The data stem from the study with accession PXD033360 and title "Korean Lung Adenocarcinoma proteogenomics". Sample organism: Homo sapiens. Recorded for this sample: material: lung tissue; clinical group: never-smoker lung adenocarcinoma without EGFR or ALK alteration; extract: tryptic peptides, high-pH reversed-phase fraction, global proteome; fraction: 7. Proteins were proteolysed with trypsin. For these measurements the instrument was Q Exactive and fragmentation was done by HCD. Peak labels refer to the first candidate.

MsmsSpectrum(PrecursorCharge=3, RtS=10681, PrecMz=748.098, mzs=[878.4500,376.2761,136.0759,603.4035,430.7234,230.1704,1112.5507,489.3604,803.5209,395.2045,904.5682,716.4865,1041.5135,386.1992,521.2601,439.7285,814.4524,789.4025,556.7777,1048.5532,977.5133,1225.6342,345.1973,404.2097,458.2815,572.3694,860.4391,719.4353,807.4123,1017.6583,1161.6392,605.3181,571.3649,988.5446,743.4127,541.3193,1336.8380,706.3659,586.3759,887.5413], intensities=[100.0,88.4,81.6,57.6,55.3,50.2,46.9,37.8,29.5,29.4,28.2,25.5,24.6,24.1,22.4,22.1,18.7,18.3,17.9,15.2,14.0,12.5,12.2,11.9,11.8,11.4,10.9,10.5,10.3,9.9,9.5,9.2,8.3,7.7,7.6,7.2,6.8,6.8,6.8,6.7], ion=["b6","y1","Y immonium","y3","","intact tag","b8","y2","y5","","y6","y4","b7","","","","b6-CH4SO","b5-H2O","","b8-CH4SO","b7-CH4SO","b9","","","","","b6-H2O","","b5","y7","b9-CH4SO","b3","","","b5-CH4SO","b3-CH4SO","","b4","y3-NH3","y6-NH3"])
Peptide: (+229.16)-M(+15.99)VETTAYALLTSLNLK(+229.16) (almost certain, 99%)
PTMs: a TMT 6/10/11-plex tag on the N-terminus, oxidation on M1 and a TMT 6/10/11-plex tag on K16
Chemical formula: C95[13C]8H174N20[15N]2O30S
Calculated monoisotopic mass: 2241.2696 Da
Explained intensity: 74%
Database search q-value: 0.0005
Order not shown by the fragments: M1-E3